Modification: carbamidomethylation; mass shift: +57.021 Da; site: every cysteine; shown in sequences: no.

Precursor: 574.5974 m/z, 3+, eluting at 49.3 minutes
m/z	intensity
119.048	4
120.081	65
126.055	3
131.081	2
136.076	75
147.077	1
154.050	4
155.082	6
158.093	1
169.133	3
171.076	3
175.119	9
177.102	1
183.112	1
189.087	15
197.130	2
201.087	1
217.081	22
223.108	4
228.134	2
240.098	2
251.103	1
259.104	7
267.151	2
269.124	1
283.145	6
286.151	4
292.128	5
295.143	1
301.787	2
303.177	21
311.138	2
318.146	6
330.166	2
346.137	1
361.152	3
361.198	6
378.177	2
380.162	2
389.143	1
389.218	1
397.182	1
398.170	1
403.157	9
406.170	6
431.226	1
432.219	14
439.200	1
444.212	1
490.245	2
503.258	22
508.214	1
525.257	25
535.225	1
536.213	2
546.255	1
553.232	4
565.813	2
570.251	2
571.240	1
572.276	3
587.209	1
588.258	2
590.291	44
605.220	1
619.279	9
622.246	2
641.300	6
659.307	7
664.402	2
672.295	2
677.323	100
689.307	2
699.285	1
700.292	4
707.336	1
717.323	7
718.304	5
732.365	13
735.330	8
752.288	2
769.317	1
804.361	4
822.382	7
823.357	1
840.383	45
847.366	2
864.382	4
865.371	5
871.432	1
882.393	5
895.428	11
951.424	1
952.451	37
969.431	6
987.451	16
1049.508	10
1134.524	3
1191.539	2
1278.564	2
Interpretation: SEINSGFFYSSAEQR
How sure: 0.99
Close rivals: none
Calculated mass: 1720.7693 Da | Mass error: +0.6 ppm | Intensity explained: 72% | Protein: T-complex protein 1 subunit zeta (SMACR_06051, A0A8S8ZLC5) | Organism: Sordaria macrospora | Residues whose order the peaks leave open: S1-E2
Interpreted peaks: {"immonium F": 120.081, "immonium Y": 136.076, "y1-NH3": 158.093, "y1": 175.119, "a2": 189.087, "internal AE": 201.087, "b2": 217.081, "internal YS-CO": 223.108, "internal IN": 228.134, "internal YS": 251.103, "internal NSG": 259.104, "internal FF-CO": 267.151, "internal FY-CO": 283.145, "y2-NH3": 286.151, "internal SGF": 292.128, "internal FF": 295.143, "y2": 303.177, "internal FY": 311.138, "b3": 330.166, "internal FYS-H2O": 380.162, "internal FYS": 398.170, "internal NSGF": 406.170, "y3": 432.219, "internal SGFF": 439.200, "b4": 444.212, "y4": 503.258, "b6-H2O": 570.251, "b6-NH3": 571.240, "y5-H2O": 572.276, "b6": 588.258, "y5": 590.291, "y6-H2O": 659.307, "y6": 677.323, "a7": 707.336, "b7-H2O": 717.323, "b7-NH3": 718.304, "b7": 735.330, "y7-H2O": 822.382, "y7-NH3": 823.357, "y7": 840.383, "b8-H2O": 864.382, "b8-NH3": 865.371, "b8": 882.393, "y8-H2O": 969.431, "y8": 987.451, "y9": 1134.524, "y10": 1191.539, "y11": 1278.564}
Another precursor seems to contribute: VPGYLEEWR, 2+, precursor 574.79. Ions: b2 197.130, y2 361.198, y4 619.279, y5 732.365, y6 895.428, y7 952.451, y8 1049.508

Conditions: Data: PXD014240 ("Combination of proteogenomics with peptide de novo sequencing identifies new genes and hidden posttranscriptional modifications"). Sample origin: Sordaria macrospora. Conditions of this sample: strain: R19027 (wild type); genotype: wild type; genome: PRJNA391581; material: mycelium; time: 7 days; medium: BMM liquid medium; method: trypsin digestion, pH 8. The digestion used trypsin.